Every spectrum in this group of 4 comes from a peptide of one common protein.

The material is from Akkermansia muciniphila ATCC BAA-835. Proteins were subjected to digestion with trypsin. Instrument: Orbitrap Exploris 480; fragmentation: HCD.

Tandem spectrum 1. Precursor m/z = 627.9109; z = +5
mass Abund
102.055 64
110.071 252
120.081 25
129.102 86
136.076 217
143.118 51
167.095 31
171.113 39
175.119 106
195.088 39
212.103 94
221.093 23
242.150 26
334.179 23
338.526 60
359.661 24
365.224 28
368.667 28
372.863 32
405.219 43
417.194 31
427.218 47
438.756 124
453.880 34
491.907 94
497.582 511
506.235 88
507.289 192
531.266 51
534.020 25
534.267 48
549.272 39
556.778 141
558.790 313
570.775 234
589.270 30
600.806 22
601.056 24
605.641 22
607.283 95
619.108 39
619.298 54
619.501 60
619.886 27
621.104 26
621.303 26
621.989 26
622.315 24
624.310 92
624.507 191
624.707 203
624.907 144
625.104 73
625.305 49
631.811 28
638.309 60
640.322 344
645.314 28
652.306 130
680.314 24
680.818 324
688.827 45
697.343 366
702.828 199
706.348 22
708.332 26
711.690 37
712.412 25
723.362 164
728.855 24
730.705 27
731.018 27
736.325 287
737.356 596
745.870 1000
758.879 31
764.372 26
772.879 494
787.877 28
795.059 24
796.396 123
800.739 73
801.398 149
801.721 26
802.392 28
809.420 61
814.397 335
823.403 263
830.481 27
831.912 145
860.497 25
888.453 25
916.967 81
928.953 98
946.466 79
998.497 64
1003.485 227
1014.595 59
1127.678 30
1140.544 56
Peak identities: 102.06 (Imm-E), 110.07 (Imm-H), 120.08 (Imm-F), 136.08 (Imm-Y), 143.12 (internal LG-CO), 167.10 (internal GH-CO), 171.11 (internal LG), 175.12 (y1), 195.09 (internal GH), 212.10 (internal PN), 221.09 (internal YG), 242.15 (internal GLA), 334.18 (internal YGL), 338.53 (y8³⁺), 359.66 (b6-H2O²⁺), 365.22 (y6²⁺), 368.67 (b6²⁺), 372.86 (y9³⁺), 417.19 (b7²⁺), 427.22 (y10³⁺), 438.76 (y7²⁺), 491.91 (b13³⁺), 497.58 (y12³⁺), 506.24 (b4), 507.29 (y8²⁺), 531.27 (y13³⁺), 549.27 (b15³⁺), 558.79 (y9²⁺), 570.78 (b10²⁺), 589.27 (b5-H2O), 607.28 (b5), 624.31 (p-H2O⁵⁺), 624.51 (p-NH3⁵⁺), 624.71 (p-NH3⁵⁺ M+1), 624.91 (p-NH3⁵⁺ M+2), 625.10 (p-NH3⁵⁺ M+3), 631.81 (y10-NH3²⁺), 640.32 (y10²⁺), 652.31 (b11²⁺), 680.82 (b12²⁺), 688.83 (y11-NH3²⁺), 697.34 (y11²⁺), 708.33 (b19³⁺), 711.69 (y18³⁺), 712.41 (y6-NH3), 736.33 (b6), 737.36 (b13²⁺), 745.87 (y12²⁺), 764.37 (b14-NH3²⁺), 772.88 (b14²⁺), 787.88 (y13-NH3²⁺), 796.40 (y13²⁺), 800.74 (y21³⁺), 814.40 (b15-H2O²⁺), 823.40 (b15²⁺), 831.91 (y14²⁺), 888.45 (y15²⁺), 916.97 (y16²⁺), 928.95 (b17²⁺), 946.47 (b8), 998.50 (y17²⁺), 1003.49 (b9), 1140.54 (b10)
Peptide: ARYDTEPLGHYGLATPNYCHFTSPIRR (prob. 99%)

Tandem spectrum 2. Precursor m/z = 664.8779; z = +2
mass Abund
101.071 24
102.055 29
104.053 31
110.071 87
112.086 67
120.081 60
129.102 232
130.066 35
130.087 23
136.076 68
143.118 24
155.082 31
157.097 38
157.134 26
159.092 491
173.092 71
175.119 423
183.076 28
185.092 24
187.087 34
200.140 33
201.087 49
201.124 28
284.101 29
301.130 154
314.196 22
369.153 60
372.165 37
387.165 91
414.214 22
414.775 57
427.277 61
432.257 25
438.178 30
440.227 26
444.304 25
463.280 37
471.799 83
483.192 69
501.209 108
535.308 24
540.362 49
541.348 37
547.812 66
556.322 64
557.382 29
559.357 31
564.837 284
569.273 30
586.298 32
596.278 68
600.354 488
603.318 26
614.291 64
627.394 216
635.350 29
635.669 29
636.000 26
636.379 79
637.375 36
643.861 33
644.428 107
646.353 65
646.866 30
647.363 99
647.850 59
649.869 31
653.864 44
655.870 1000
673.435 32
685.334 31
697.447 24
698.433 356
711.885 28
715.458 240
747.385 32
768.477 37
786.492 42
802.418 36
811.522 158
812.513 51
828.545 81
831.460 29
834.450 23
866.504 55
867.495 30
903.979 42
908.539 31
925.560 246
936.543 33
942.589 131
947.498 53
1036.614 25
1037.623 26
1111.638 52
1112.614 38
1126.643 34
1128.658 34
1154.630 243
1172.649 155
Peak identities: 102.06 (a1), 112.09 (Imm-R-NH3), 159.09 (Imm-W), 173.09 (a2), 175.12 (y1), 183.08 (b2-H2O), 201.09 (b2), 201.12 (internal SI), 301.13 (internal WN), 314.20 (y2-NH3), 369.15 (b3-H2O), 372.17 (internal AWN), 387.17 (b3), 414.21 (internal WNL), 414.78 (y7²⁺), 427.28 (y3-NH3), 444.30 (y3), 463.28 (y8-NH3²⁺), 471.80 (y8²⁺), 483.19 (b4-H2O), 501.21 (b4), 540.36 (y4-NH3), 556.32 (y9-NH3²⁺), 557.38 (y4), 564.84 (y9²⁺), 586.30 (a5), 596.28 (b5-H2O), 600.35 (y10²⁺), 614.29 (b5), 627.39 (y5-NH3), 644.43 (y5), 655.87 (p-H2O²⁺), 685.33 (b6), 697.45 (y6-H2O), 698.43 (y6-NH3), 715.46 (y6), 811.52 (y7-NH3), 828.55 (y7), 925.56 (y8-NH3), 942.59 (y8), 1111.64 (y9-NH3), 1126.64 (a10), 1128.66 (y9), 1154.63 (b10)
Peptide: EAWNLASILRR (prob. 99%)

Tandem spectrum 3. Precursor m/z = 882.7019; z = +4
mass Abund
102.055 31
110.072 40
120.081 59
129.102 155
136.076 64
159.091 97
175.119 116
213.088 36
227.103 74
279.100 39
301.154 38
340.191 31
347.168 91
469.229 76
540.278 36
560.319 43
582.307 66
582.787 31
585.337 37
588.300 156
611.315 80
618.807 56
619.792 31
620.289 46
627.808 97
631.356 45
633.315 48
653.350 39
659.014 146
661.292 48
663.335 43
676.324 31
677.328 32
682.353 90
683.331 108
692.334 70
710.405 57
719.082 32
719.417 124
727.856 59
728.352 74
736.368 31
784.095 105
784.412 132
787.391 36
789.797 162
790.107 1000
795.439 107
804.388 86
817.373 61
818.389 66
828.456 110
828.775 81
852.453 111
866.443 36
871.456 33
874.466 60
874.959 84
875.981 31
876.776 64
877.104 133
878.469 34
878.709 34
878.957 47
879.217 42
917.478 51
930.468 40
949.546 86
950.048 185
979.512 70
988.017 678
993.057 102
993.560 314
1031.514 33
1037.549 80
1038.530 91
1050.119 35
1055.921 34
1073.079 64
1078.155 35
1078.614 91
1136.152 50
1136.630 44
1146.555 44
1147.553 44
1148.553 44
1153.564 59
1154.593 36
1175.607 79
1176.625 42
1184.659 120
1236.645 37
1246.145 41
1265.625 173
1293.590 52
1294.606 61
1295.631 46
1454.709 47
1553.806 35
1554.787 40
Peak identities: 102.06 (Imm-E), 110.07 (Imm-H), 159.09 (Imm-W), 175.12 (y1), 301.15 (b3), 347.17 (y3), 469.23 (internal PELE), 540.28 (b6), 611.32 (b7), 618.81 (b13-H2O²⁺), 627.81 (b13²⁺), 633.32 (y12²⁺), 659.01 (y18³⁺), 682.35 (b8), 683.33 (b14-H2O²⁺), 692.33 (b14²⁺), 710.41 (internal PELELK), 727.86 (b15²⁺), 728.35 (b15²⁺ M+1), 795.44 (b9), 804.39 (y8), 852.45 (b10), 866.44 (y16-NH3²⁺), 874.96 (y16²⁺), 917.48 (y9), 979.51 (y18-NH3²⁺), 988.02 (y18²⁺), 1037.55 (y19²⁺), 1038.53 (b11), 1073.08 (y20²⁺), 1153.56 (b12), 1265.63 (y12), 1454.71 (b15)
Peptide: KGDPAAAALGWDTEAVPELELKPNHLGTALDGDR (prob. 98%)

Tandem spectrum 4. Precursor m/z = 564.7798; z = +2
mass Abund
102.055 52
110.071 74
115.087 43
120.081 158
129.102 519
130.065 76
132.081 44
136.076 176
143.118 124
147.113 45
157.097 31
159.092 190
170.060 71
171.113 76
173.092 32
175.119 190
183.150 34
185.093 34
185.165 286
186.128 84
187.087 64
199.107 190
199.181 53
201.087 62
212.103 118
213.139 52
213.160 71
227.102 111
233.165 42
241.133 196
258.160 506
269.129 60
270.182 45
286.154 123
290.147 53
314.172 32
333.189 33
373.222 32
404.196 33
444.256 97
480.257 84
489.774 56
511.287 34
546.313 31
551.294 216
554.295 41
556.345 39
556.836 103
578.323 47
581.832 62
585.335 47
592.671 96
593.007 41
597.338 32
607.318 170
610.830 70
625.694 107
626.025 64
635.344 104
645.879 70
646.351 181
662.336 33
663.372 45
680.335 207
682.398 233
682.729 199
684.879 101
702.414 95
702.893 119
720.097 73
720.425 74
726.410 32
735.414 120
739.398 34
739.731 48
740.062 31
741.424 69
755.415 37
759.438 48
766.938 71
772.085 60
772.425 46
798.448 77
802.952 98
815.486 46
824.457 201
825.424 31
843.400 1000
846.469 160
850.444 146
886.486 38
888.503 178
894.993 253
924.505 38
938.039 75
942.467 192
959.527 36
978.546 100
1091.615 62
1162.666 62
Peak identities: 102.06 (Imm-E), 120.08 (Imm-F), 136.08 (Imm-Y), 159.09 (Imm-W), 175.12 (y1), 258.16 (a2), 286.15 (b2), 333.19 (y3), 480.26 (y4), 551.29 (y5), 680.34 (y6), 843.40 (y7), 942.47 (y8)
Peptide: WVYEAFASR (prob. 99%)

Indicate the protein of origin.
Ribonuclease R (rnr, B2UQL2).

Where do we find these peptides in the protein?
KGDPAAAALGWDTEAVPELELKPNHLGTALDGDR (89-122), EAWNLASILRR (417-427), ARYDTEPLGHYGLATPNYCHFTSPIRR (552-578), WVYEAFASR (685-693).

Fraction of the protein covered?
81 of 756 residues (11%).